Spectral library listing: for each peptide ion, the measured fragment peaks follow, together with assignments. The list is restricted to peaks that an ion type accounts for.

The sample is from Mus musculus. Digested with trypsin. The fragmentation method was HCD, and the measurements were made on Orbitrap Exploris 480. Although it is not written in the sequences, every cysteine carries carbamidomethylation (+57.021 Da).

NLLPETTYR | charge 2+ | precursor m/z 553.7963
BEGIN PEAKS
(136.075,2.7) "imm. Y"
(175.119,3.2) "y1"
(200.140,35.9) "a2"
(228.134,32.1) "b2"
(323.210,2.9) "b3-H2O"
(324.195,2.7) "b3-NH3"
(341.219,19.6) "b3"
(374.686,2.2) "y6-H2O(2+)"
(383.690,11.0) "y6(2+)"
(439.230,2.2) "y3"
(540.277,5.8) "y4"
(669.319,3.3) "y5"
(749.351,1.9) "y6-NH3"
(766.373,100.0) "y6"
(879.460,21.6) "y7"
END PEAKS
Confidence: 99%

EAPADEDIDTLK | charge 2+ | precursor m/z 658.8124
BEGIN PEAKS
(129.102,14.3) "y1-H2O"
(147.113,20.9) "y1"
(173.092,10.9) "a2"
(558.776,100.0) "y10(2+)"
(704.377,9.4) "y6"
(833.423,12.6) "y7"
(948.452,33.7) "y8"
(1019.492,24.4) "y9"
(1116.536,13.1) "y10"
END PEAKS
Confidence: 90%